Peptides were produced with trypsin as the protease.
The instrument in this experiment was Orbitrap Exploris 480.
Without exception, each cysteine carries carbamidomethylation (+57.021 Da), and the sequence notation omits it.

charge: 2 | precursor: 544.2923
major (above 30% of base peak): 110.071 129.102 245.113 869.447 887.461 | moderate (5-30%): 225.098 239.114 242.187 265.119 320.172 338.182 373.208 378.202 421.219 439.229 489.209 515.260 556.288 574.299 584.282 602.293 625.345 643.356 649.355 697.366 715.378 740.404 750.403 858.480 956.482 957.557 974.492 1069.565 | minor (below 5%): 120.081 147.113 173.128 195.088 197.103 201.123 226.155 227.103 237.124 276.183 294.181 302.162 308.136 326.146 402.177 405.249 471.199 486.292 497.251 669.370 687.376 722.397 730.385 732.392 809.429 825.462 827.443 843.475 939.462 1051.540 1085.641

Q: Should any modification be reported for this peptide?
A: Modifications to report: none.

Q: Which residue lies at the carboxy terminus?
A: Residue: glutamate (E).

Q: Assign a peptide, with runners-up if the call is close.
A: ISHTYIKPE (prob. 99%)

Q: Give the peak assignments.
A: 110.07 = immonium H | 173.13 = a2 | 197.10 = SH-CO internal | 201.12 = b2 | 225.10 = SH internal | 226.16 = KP internal | 227.10 = y2-H2O | 237.12 = TY-CO internal | 239.11 = HT internal | 242.19 = IK internal | 245.11 = y2 | 265.12 = TY internal | 308.14 = SHT-H2O internal | 320.17 = b3-H2O | 326.15 = SHT internal | 338.18 = b3 | 373.21 = y3 | 378.20 = TYI internal | 402.18 = HTY internal | 405.25 = YIK internal | 421.22 = b4-H2O | 439.23 = b4 | 486.29 = y4 | 489.21 = SHTY internal | 515.26 = HTYI internal | 574.30 = a5 | 584.28 = b5-H2O | 602.29 = b5 | 649.36 = y5 | 697.37 = b6-H2O | 715.38 = b6 | 732.39 = y6-H2O | 750.40 = y6 | 825.46 = b7-H2O | 843.48 = b7 | 869.45 = y7-H2O | 887.46 = y7 | 956.48 = y8-H2O | 974.49 = y8

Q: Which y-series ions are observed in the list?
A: y2, y3, y4, y5, y6, y7 and y8.

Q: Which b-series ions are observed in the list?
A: b2, b3, b4, b5, b6 and b7.